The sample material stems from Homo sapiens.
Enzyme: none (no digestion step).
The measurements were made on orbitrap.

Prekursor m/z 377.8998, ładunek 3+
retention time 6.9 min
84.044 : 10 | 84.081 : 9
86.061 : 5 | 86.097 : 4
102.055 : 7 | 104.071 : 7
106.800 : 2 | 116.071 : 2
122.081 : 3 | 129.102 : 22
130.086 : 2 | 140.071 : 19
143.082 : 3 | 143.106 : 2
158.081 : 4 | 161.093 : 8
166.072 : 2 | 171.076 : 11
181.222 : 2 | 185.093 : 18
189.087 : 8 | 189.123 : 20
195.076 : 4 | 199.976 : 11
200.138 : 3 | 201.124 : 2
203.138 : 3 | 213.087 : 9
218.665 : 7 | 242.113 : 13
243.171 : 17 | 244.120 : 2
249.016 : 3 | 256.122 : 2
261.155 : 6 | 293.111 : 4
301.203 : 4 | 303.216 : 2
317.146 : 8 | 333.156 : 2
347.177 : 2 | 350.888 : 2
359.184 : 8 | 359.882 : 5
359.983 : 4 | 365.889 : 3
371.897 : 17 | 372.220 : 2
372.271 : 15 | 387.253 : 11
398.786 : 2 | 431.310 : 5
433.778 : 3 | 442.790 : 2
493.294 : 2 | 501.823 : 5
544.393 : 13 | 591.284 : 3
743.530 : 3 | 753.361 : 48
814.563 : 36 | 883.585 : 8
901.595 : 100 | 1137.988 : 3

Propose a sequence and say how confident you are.
1. ETSAAKLKRK (confident, 99%)

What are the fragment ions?
y2 +RK at 303.216, y3 +K at 431.310, y4 +L at 544.393, y6 +AK at 743.530, y6++ at 372.271, y7 +A at 814.563, y8 +S at 901.595, y8+++ at 301.203, y9++ +T at 501.823, b9++ at 493.294, y1-H2O at 129.102, y1-NH3 at 130.086, y8-H2O at 883.585, y8-NH3++ at 442.790, b2-H2O at 213.087, a1 at 102.055, precursor-H2O+++ at 371.897, precursor-NH3+++ at 372.220, internal-AA at 143.082, internal-TS-CO at 161.093, internal-TS-H2O at 171.076, internal-TS at 189.087, internal-AK at 200.138, imm E-H2O at 84.044, imm K-NH3 at 84.081, imm L/I at 86.097